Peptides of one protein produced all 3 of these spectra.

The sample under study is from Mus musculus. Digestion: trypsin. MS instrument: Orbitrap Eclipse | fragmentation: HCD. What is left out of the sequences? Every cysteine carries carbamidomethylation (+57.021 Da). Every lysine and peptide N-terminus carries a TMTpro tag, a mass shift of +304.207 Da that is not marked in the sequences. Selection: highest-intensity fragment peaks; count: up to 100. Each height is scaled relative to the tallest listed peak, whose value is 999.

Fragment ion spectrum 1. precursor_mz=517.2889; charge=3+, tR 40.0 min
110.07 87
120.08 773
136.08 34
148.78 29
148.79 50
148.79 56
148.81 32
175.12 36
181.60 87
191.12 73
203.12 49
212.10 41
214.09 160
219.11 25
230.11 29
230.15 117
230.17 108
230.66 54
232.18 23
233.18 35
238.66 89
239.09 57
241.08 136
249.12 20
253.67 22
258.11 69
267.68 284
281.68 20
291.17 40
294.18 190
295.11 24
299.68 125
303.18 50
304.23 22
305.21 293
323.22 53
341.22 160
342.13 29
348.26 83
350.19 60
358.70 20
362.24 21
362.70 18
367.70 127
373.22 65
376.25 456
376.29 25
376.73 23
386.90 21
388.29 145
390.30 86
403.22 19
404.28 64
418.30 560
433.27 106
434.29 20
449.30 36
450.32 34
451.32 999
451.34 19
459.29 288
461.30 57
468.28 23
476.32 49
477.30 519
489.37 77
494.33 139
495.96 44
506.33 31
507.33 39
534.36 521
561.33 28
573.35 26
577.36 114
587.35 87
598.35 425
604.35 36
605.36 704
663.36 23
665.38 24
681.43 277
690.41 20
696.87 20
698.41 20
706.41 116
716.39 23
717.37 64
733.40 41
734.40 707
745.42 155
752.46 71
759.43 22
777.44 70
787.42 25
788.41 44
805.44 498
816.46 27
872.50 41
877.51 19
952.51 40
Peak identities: {"y1": 451.32, "imm. F": 120.08, "b4": 734.40, "b3": 605.36, "y2-CH4SO": 534.36, "b2": 477.30, "b5": 805.44, "b1": 376.25, "y2": 598.35, "intact tag": 305.21, "b2-H2O": 459.29, "y2-CH4SO^2+": 267.68, "y3-CH4SO": 681.43, "y3-CH4SO^2+": 341.22, "y3": 745.42, "y2^2+": 299.68, "a4": 706.41, "a3": 577.36, "b3-H2O": 587.35, "a1": 348.26, "int. AF-CO": 191.12, "y4-CH4SO": 752.46, "a5": 777.44, "int. QE": 258.11, "y3^2+": 373.22, "b4-NH3": 717.37, "b5-NH3": 788.41, "precursor-CH4SO^3+": 495.96, "int. TQ-H2O": 212.10, "b6": 952.51, "y2-NH3^2+": 291.17, "a2": 449.30, "int. TQ": 230.11, "y4": 816.46, "b5-H2O": 787.42, "int. AF": 219.11, "int. FM[Oxidation]": 295.11, "b4-H2O": 716.39, "y1-NH3": 434.29}
Sequences that fit:
#1 ATQEAFM[Oxidation]K (0.99)

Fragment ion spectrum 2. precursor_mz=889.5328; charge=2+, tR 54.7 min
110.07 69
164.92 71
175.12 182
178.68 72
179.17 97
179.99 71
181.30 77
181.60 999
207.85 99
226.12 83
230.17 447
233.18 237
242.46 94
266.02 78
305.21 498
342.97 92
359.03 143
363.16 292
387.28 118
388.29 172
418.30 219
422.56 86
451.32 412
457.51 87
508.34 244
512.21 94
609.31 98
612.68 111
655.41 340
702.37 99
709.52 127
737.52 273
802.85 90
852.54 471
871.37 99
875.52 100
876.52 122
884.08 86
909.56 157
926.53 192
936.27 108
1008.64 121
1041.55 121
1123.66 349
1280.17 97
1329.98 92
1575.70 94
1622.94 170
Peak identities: {"intact tag": 305.21, "b2": 852.54, "y1": 451.32, "b5": 1123.66, "y3": 655.41, "b1": 737.52, "y2": 508.34, "y6": 926.53, "b3": 909.56, "a1": 709.52, "b4": 1008.64, "y7": 1041.55}
Sequences that fit:
#1 KDGVDFGK (0.99)

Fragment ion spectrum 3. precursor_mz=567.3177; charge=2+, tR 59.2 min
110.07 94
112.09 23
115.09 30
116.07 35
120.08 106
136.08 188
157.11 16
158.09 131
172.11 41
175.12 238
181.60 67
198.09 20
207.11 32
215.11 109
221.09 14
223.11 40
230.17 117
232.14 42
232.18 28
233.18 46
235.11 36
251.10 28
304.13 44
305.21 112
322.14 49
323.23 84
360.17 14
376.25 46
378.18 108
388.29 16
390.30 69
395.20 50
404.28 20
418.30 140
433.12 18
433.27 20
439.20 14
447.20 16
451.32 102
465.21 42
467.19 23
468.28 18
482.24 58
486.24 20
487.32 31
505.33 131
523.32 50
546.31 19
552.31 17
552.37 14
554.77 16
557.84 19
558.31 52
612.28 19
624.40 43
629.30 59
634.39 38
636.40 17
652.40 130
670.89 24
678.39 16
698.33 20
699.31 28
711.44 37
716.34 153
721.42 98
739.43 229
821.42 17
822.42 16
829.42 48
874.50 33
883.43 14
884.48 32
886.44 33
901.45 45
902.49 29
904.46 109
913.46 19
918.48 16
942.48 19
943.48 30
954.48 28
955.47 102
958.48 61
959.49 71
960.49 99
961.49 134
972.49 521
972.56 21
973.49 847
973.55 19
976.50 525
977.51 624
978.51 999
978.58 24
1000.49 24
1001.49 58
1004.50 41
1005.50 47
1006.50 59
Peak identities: {"y1": 175.12, "b4": 739.43, "imm. Y": 136.08, "y6": 716.34, "b1": 418.30, "y1-NH3": 158.09, "b2": 505.33, "b3": 652.40, "intact tag": 305.21, "y2-NH3": 215.11, "y3-NH3": 378.18, "imm. F": 120.08, "b4-H2O": 721.42, "a1": 390.30, "y5": 629.30, "y4": 482.24, "precursor-H2O^2+": 558.31, "y3": 395.20, "int. SFS": 322.14, "int. SFS-H2O": 304.13, "a3": 624.40, "y4-NH3": 465.21, "y2": 232.14, "b3-H2O": 634.39, "a4": 711.44, "a5": 874.50, "b5-H2O": 884.48, "b2-H2O": 487.32, "b5": 902.49, "y6-NH3": 699.31, "imm. R-NH3": 112.09, "y6-H2O": 698.33, "y5-NH3": 612.28, "y1-H2O": 157.11}
Sequences that fit:
#1 LSFSYGR (0.99)

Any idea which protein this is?
Fructose-bisphosphate aldolase B (Aldob, Q91Y97).

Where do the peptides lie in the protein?
KDGVDFGK (140-147), LSFSYGR (298-304), ATQEAFMK (323-330).

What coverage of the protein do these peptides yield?
23/364 residues (6%).